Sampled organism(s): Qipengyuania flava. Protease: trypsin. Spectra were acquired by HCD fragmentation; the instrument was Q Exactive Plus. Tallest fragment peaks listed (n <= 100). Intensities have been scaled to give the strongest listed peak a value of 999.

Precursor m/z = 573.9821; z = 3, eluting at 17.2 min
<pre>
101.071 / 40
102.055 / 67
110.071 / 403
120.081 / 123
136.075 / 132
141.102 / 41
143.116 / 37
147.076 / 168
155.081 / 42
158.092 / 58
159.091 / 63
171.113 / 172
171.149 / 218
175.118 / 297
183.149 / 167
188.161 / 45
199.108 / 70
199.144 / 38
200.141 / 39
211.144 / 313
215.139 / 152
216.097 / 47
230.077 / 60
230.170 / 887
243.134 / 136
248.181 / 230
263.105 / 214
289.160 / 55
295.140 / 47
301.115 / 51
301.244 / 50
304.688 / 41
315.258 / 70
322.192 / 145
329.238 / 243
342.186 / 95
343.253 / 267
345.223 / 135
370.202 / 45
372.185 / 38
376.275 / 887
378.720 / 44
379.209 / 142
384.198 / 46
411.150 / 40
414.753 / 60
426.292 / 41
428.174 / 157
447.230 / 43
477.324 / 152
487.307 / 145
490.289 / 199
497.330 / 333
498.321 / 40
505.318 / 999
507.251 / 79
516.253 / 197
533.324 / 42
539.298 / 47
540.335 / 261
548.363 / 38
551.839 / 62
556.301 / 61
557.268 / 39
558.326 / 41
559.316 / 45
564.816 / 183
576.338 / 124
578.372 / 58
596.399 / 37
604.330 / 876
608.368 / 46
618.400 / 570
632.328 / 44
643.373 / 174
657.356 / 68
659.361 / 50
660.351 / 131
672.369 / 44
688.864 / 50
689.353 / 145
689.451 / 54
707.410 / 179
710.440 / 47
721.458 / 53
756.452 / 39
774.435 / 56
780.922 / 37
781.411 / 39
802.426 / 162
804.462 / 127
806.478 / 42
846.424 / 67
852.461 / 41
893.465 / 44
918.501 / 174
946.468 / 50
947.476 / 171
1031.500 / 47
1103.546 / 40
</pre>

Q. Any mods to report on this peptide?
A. Yes; a TMT 6/10/11-plex tag on the N-terminus, oxidation on M2 and a TMT 6/10/11-plex tag on K11.

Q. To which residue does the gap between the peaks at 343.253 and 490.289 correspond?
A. The observed gap, 147.036, agrees with the residue mass of methionine (M) with oxidation, 147.035.

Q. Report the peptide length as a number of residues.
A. Its length is 11 residues.

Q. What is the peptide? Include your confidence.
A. (tmt)-IM(ox)NPTNDALEK(tmt)
Reliability: almost certain

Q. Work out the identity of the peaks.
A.
102.055 immonium E
230.170 cleaved tag
301.115 internal NDA
315.258 a1
343.253 b1
345.223 y4^2
376.275 y1
426.292 b2-64
428.174 internal PTND
487.307 y2-18
490.289 b2
505.318 y2
540.335 b3-64
576.338 a3
604.330 b3
618.400 y3
689.353 y10^2
774.435 a5
802.426 b5
804.462 y5
918.501 y6
1031.500 b7

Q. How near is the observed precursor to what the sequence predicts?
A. m/z (calc) = 573.9832; error = -2.0 ppm.

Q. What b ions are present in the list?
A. b1, b2, b3, b5 and b7.

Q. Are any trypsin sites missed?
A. No site was missed.